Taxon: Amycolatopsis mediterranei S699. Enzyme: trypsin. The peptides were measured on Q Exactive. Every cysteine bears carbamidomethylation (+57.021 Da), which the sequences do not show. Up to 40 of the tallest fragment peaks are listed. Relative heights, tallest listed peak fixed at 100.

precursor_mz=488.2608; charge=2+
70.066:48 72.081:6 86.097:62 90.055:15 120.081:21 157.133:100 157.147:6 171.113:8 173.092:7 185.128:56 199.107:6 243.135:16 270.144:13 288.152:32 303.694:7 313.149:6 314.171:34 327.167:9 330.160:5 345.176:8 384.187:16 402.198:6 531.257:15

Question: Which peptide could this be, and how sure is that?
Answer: AIEIFGGPTA - 99%

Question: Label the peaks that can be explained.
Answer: imm. P = 70.07, imm. L/I = 86.10, y1 = 90.06, imm. F = 120.08, a2 = 157.13, internal PT-28 = 171.11, y2-18 = 173.09, b2 = 185.13, internal PT = 199.11, internal IE = 243.14, y3-18 = 270.14, y3 = 288.15, internal GGPT = 313.15, b3 = 314.17, y4-18 = 327.17, y4 = 345.18, y5-18 = 384.19, y5 = 402.20, y6-18 = 531.26

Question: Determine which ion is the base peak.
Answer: For m/z 157.133, the assignment is a2: the first 2 residues (AI), charge 1+, minus CO.

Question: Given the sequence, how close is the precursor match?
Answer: Since the calculated m/z is 488.2609, the error works out to -0.3 ppm.